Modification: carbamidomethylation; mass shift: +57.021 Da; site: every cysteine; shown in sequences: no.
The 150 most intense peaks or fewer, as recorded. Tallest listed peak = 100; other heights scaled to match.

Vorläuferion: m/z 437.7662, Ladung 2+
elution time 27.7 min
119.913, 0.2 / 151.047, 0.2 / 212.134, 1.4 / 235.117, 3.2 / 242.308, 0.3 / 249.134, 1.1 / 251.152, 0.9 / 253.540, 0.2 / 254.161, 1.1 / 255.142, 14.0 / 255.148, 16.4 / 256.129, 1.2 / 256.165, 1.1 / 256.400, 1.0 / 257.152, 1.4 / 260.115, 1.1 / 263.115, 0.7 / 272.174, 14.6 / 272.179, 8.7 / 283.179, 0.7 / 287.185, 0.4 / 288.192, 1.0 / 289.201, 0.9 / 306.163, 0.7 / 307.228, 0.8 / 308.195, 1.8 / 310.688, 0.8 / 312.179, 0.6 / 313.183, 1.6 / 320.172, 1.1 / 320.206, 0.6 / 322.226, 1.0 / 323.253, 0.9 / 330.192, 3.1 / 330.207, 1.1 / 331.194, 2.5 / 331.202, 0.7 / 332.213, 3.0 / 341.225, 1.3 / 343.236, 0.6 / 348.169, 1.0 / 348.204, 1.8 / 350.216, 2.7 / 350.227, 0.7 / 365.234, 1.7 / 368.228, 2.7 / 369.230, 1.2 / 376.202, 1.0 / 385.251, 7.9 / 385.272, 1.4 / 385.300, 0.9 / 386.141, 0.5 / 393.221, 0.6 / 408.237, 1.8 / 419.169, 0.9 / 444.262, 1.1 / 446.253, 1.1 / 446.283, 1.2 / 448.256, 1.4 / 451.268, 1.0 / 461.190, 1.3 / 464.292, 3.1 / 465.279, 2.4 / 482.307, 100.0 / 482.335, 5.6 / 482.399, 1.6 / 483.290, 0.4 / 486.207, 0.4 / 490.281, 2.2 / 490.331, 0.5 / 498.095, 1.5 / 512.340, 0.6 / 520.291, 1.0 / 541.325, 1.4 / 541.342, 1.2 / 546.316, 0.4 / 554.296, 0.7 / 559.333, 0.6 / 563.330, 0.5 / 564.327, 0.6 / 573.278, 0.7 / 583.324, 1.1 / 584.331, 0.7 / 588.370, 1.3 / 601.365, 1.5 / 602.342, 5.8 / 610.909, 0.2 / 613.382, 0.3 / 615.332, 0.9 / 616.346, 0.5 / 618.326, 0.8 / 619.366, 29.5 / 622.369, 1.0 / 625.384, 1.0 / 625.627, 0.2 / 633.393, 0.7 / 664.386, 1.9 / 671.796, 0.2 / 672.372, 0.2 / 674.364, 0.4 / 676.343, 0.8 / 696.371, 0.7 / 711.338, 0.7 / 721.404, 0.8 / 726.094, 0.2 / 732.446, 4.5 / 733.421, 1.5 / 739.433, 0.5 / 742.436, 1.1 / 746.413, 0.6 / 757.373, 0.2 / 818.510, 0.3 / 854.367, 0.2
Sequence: [+43.0058]-VLHPLPR
Match probability: 90%
Monoisotopic mass: 873.5185 Da; Error: -0.7 ppm; Explained intensity: 64%; Bond coverage: 5 of 6; Protein: Aspartate carbamoyltransferase catalytic subunit (pyrB, P0A788); Observed mass: 873.518 Da; Residues the ladder does not order: P6-R7
Fragment matches:
272.174: y2+
385.251: y3+
482.307: y4+
619.366: y5+
732.446: y6+
256.165: b2+
393.221: b3+
490.281: b4+
254.161: y2-H2O+
255.148: y2-NH3+
368.228: y3-NH3+
465.279: y4-NH3+
602.342: y5-NH3+
365.234: a3+
235.117: internal-HP
251.152: internal-LH
308.195: internal-PLP
348.204: internal-LHP
369.230: y3-NH3+ M+1

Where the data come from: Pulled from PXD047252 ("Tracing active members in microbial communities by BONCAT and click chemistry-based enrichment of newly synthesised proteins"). The study's record names Saccharomyces cerevisiae and Escherichia coli str. K-12 substr. W3110. Recorded for this sample: extract: newly synthesised protein eluate (amino acid-blocked streptavidin beads). Digestion: trypsin. Instrument = Bruker Daltonics timsTOF series.